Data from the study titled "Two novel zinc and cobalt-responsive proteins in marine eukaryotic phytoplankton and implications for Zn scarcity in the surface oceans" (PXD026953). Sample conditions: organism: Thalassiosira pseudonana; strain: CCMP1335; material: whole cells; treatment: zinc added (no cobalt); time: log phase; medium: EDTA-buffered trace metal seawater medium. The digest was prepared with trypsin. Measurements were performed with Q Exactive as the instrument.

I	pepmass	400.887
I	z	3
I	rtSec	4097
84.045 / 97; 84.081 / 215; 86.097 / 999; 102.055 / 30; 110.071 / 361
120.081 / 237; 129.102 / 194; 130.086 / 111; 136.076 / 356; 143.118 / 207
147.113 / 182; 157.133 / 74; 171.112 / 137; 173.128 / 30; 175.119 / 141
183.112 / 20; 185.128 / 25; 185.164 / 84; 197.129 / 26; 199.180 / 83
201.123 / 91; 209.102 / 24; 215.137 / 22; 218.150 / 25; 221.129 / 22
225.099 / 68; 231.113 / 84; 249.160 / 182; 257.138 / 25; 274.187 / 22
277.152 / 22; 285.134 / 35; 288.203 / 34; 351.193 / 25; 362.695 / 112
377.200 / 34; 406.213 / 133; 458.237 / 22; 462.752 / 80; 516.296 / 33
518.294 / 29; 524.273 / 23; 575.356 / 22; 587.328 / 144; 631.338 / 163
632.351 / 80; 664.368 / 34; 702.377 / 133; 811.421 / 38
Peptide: LYISHAQVNR (98%)
Elemental formula: C53H85N17O15
Calculated mass: 1199.6411 Da
Intensity explained: 55%
Backbone bonds with an ion: 6 of 9
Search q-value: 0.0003
Annotated peaks: 175.119: y1, 516.296: y4, 587.328: y5, 362.695: y6^2, 811.421: y7, 406.213: y7^2, 462.752: y8^2, 277.152: b2, 249.160: a2, 173.128: internal IS-CO, 183.112: internal IS-H2O, 201.123: internal IS, 209.102: internal HA, 225.099: internal SH, 84.045: immonium Q-NH3, 86.097: immonium L/I, 110.071: immonium H, 136.076: immonium Y